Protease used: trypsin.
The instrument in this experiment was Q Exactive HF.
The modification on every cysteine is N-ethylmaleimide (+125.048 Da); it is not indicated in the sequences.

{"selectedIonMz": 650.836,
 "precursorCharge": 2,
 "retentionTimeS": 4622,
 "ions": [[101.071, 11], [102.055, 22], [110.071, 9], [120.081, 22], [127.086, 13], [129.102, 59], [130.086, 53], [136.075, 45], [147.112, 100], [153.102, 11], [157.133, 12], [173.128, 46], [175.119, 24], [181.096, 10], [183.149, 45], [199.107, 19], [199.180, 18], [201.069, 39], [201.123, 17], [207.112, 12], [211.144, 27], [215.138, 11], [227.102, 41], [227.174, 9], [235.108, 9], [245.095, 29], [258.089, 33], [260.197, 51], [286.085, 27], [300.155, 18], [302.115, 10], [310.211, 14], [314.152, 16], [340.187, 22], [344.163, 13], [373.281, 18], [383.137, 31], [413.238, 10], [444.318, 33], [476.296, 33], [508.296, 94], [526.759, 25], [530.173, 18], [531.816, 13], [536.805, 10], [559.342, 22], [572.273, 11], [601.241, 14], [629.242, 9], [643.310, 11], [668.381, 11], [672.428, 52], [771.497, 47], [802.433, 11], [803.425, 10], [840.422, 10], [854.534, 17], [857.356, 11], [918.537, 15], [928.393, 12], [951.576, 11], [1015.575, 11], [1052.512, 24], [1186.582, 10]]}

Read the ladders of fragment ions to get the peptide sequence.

Precursor: m/z 650.836; charge: 2+; neutral mass: 1299.657 Da.

Reading from the C-terminal end, the y series starts at water plus a proton (19.018):
y1 147.112: +128.094 = K
y2 260.197: +113.085 = L/I
y3 373.281: +113.084 = L/I
y4 444.318: +71.037 = A
y5 559.342: +115.024 = D
y6 672.428: +113.086 = L/I
y7 771.497: +99.069 = V
y8 918.537: +147.040 = M(+15.99)
y9 1015.575: +97.038 = P
MH+ exceeds the last y ion by 285.09, corresponding to a gap consistent with C(+125.05) + G

b-ion ladder, read starting at the N-terminus, from a single proton (1.007):
b2 286.085: +285.078 = a gap consistent with C(+125.05) + G
b3 383.137: +97.052 = P
b4 530.173: +147.036 = M(+15.99)
b5 629.242: +99.069 = V
b7 857.356: +228.114 = a gap consistent with D + L/I, or E + V
b8 928.393: +71.037 = A
Final b -> MH+ less water: 354.26 = a stretch that the mass alone does not identify

The steps fix {285.078}PM[Oxidation]VLDALLK, where a mass stands for residues that they leave open. L = Leu or Ile.

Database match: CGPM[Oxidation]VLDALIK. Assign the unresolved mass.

- C[Nethylmaleimide]G: calculated 285.078, observed 285.078
Its calculated mass is 1299.657 Da, and the precursor gives 1299.657.

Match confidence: 99%
Marked peaks: 129.102 = y1-H2O+, 130.086 = y1-NH3+, 147.112 = y1+, 199.180 = int. LI-CO, 201.069 = a1+, 227.174 = int. LI, 245.095 = int. PM[Oxidation], 258.089 = a2+, 260.197 = y2+, 286.085 = b2+, 300.155 = int. LDA, 302.115 = int. GPM[Oxidation], 344.163 = int. PM[Oxidation]V, 373.281 = y3+, 383.137 = b3+, 413.238 = int. LDAL, 444.318 = y4+, 476.296 = y9-CH4SO++, 508.296 = y9++, 530.173 = b4+, 536.805 = y10++, 559.342 = y5+, 572.273 = int. PM[Oxidation]VLD, 629.242 = b5+, 643.310 = int. PM[Oxidation]VLDA, 672.428 = y6+, 771.497 = y7+, 854.534 = y8-CH4SO+, 857.356 = b7+, 918.537 = y8+, 928.393 = b8+, 1015.575 = y9+